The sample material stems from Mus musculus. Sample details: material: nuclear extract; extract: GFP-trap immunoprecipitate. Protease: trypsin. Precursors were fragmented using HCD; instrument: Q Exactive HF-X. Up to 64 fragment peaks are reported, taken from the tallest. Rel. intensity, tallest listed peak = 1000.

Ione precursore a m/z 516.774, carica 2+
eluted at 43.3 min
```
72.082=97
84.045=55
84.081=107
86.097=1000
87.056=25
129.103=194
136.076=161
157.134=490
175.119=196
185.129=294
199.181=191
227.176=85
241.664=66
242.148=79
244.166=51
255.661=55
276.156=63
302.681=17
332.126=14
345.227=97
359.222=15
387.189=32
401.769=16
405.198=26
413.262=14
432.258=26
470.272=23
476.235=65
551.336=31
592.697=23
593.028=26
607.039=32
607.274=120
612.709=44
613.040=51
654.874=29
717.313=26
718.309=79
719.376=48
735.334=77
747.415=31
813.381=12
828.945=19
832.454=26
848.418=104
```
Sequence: ALLQMAEEK, probability 0.99
Modifications: none; From protein: Gamma-taxilin (Txlng, Q8BHN1); Precursor neutral mass: 1031.533 Da
Peak labels: y2 (276.16); y3 (405.20); y4 (476.24); y5 (607.27); y6 (735.33); y7 (848.42); b2 (185.13); y1-H2O (129.10); y3-H2O (387.19); y6-NH3 (718.31); a2 (157.13); int. LL-CO (199.18); int. LL (227.18); int. LQ (242.15); int. MAE (332.13); Imm-E-H2O (84.05); Imm-K-NH3 (84.08); Imm-L/I (86.10)